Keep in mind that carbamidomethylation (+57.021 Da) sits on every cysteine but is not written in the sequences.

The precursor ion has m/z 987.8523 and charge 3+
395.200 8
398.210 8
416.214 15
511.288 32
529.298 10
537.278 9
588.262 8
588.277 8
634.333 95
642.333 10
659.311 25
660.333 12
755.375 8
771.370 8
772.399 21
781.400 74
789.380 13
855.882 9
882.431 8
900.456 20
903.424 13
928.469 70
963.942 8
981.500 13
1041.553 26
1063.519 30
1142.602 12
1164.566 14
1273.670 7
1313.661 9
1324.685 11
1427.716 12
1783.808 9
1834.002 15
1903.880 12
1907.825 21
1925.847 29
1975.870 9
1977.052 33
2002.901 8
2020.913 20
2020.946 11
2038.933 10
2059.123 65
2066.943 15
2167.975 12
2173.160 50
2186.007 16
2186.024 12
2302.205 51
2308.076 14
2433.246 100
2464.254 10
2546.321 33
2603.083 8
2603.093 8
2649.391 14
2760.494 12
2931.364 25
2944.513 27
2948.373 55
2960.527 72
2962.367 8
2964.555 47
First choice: SNLTIMENPQPISIVTHEIIEQQQAK (90%)
Modifications: none
Theoretical neutral mass: 2960.5277 Da
Error: +2.5 ppm
Matched intensity: 31%
Bonds covered: 7 of 25
Residues the ladder does not order: S1-T4, P9-Q10, P11-V15, T16-K26
Peaks accounted for: {"y11": 1324.685, "y16": 1834.002, "y18": 2059.123, "y19": 2173.160, "y20": 2302.205, "y21": 2433.246, "y22": 2546.321, "y22^2": 1273.670, "b4": 416.214, "b5": 529.298, "b6": 660.333, "b7": 789.380, "b8": 903.424, "y20-H2O^2": 1142.602, "b5-H2O": 511.288, "b6-H2O": 642.333, "b7-H2O": 771.370}

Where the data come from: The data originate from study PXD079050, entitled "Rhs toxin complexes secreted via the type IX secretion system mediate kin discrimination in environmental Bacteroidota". Material from Chryseobacterium nematophagum was analysed. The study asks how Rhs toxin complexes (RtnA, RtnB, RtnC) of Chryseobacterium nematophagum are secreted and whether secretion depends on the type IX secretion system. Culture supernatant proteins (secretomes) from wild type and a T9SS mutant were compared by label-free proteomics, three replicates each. Experimental condition: material: culture supernatant (secreted proteins); genotype: wild type; time: overnight culture; extract: TCA precipitation. The protein sample was treated with trypsin for digestion. Instrument of acquisition: timsTOF HT.